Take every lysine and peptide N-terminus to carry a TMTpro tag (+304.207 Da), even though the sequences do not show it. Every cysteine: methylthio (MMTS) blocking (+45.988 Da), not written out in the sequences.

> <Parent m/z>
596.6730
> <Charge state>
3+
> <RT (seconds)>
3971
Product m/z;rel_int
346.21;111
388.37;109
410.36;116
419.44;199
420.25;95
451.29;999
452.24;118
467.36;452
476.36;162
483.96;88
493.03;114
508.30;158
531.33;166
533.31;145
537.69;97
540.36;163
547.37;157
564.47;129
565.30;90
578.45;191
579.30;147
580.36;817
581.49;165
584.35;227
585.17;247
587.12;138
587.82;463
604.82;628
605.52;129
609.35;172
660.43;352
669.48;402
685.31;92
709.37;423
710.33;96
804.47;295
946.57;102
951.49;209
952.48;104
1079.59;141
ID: ELIGSFQEEK (confidence 0.99)
Mods: only the fixed ones
Elemental formula: C68[13C]14H132N14[15N]4O25
Intensity explained: 68%
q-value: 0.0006
Protein match: Autophagy-related protein 2 homolog B (ATG2B, Q96BY7)
Residues: 810-819
Taxon: Homo sapiens
Neutral mass: 1786.997 Da
Order not shown by the fragments: E1-L2, G4-S5
Peaks accounted for: 419.44 -> y4++, 451.29 -> y1, 452.24 -> y1 isotope, 467.36 -> b6-H2O++, 476.36 -> b6++, 483.96 -> y5-H2O++, 493.03 -> y5++, 531.33 -> b7-H2O++, 540.36 -> b7++, 547.37 -> b2, 580.36 -> y2, 581.49 -> y2 isotope, 604.82 -> b8++, 660.43 -> b3, 669.48 -> b9++, 709.37 -> y3, 710.33 -> y3 isotope, 804.47 -> b5, 951.49 -> b6, 952.48 -> b6 isotope, 1079.59 -> b7

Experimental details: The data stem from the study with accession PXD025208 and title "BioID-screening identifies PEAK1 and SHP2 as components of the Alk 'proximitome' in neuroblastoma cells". The sample was prepared from Homo sapiens. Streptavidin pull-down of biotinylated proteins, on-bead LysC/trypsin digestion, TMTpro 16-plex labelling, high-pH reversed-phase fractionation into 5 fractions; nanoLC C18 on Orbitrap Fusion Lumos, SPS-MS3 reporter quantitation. Conditions of this sample: strain: neuroblastoma cell line expressing inducible ALK-BirA*; material: cells; extract: streptavidin pull-down of biotinylated proteins. For digestion, trypsin was used. Fragmentation: CID; instrument: Orbitrap Fusion Lumos. Fragment m/z values are accurate only to about 0.5.